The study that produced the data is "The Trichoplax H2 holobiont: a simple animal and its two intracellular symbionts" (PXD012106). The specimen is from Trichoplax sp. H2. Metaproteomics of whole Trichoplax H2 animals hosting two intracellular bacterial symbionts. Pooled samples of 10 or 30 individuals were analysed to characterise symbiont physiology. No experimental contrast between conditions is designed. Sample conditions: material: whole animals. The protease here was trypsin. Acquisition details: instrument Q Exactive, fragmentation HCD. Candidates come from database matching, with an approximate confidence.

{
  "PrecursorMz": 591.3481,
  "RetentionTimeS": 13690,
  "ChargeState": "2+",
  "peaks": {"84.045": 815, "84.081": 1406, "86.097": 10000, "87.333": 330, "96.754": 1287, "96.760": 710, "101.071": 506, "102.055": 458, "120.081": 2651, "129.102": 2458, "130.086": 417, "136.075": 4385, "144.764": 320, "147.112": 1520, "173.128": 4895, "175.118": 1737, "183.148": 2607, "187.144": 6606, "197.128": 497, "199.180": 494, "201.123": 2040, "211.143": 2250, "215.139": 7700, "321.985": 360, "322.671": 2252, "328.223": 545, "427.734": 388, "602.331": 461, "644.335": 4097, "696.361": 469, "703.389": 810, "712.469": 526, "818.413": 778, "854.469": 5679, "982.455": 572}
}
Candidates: {"TLLPLPVGSER": "90%"}
Calculated monoisotopic mass: 1180.6816 Da
Mass error: +0.1 ppm
Explained intensity: 62%
Source protein: AAA+ ATPase domain-containing protein (TRIADDRAFT_20411, B3RPT9)
Position in protein: 163-173
Order not shown by the fragments: T1-L2, P4-L5, P6-E10
Peak assignments: 86.097 [immonium L/I] | 215.139 [b2+] | 187.144 [a2+] | 854.469 [y8+] | 644.335 [y6+] | 183.148 [LP-CO internal] | 322.671 [y6++] | 211.143 [LP internal] | 175.118 [y1+] | 84.045 [immonium E-H2O] | 328.223 [b3+] | 197.128 [b2-H2O+] | 102.055 [immonium E] | 427.734 [y8++]